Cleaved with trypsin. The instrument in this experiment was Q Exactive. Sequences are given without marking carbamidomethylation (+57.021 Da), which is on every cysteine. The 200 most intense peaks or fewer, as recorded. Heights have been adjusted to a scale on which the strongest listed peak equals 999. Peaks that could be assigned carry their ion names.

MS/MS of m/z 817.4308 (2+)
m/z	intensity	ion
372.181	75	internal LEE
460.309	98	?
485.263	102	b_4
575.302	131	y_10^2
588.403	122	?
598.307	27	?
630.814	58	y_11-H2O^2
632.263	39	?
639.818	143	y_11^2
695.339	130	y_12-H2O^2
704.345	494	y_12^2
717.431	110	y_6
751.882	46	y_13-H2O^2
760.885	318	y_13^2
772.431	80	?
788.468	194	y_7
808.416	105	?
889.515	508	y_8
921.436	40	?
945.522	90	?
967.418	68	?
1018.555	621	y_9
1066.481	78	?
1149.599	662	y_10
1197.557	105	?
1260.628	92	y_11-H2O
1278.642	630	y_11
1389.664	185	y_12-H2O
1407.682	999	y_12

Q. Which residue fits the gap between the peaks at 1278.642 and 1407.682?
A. Between the peaks lies a gap of 129.040, matching glutamate (E), for which the residue mass is 129.043.

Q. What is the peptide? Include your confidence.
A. ILEEMETAEKALTR (99%)

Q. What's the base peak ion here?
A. At m/z 1407.682: y_12, corresponding to the last 12 residues (EEMETAEKALTR), charge 1+.

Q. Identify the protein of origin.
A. Photosystem II repair protein PSB27-H1, chloroplastic (PSB27-1, Q9LR64), residues 159 to 172; the same sequence is also encoded elsewhere (other genes: 2).